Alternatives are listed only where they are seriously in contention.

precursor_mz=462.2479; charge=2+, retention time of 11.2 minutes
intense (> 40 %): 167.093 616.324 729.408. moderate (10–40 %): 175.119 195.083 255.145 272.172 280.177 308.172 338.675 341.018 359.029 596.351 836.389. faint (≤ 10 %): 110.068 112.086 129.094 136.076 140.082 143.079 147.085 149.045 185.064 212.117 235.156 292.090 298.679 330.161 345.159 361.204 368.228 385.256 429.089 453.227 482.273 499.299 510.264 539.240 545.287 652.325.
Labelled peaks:
mz,ion
175.12,y1
272.17,y2
385.26,y3
545.29,y4
616.32,y5
729.41,y6
308.17,b2
539.24,b4
652.33,b5
255.15,y2-NH3
368.23,y3-NH3
167.09,a1
280.18,a2
345.16,int. LAC(+57.02)
112.09,imm. R-NH3
Top hit: H(+57.02)LAC(+57.02)LPR, possible, 55%; (+57.02)-HLAC(+57.02)LPR, unlikely, 30%
Too few site-determining ions to place the modification firmly.
Source protein: Metalloproteinase inhibitor 1 (TIMP1, P01033); Species: Homo sapiens; Neutral mass: 922.481 Da

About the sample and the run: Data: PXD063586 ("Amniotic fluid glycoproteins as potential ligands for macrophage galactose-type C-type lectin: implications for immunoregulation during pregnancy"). The biological source of the sample is Homo sapiens. Sample details: material: amniotic fluid. The proteins were cleaved with trypsin. MS instrument: Orbitrap Exploris 480.